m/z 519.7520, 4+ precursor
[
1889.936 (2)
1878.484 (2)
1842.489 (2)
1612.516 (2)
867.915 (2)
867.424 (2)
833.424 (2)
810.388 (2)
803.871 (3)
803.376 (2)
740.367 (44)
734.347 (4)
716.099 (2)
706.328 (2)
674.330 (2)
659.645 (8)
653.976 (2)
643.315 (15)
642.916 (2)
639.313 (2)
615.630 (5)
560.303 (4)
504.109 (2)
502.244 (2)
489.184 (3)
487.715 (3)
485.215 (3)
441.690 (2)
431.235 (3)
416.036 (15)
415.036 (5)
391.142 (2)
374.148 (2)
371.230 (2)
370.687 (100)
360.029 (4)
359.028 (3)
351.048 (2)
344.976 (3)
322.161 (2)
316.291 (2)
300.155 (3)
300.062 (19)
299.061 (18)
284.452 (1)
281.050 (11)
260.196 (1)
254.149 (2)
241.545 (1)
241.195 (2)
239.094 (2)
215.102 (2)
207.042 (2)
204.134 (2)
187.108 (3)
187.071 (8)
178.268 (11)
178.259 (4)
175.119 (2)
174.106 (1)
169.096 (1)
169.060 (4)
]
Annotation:
- 260.196: y_2
- 560.303: y_5
- 734.347: y_6
- 833.424: y_7
- 674.330: y_12++
- 803.376: y_14++
- 867.424: y_15++
- 659.645: y_17+++
- 215.102: b_2
- 371.230: y_3-NH3
- 485.215: b_9-NH3++
- 187.108: a_2
- 803.871: y_14++ iso1
Top candidate: VDQKEEAGEKEVC[Propionamide]GDQIK 0.40

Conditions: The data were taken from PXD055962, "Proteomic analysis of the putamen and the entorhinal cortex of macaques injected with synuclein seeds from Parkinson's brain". The sample: organism: Papio (baboon). Enzyme: trypsin. Instrument and fragmentation method: Orbitrap Fusion Lumos, HCD.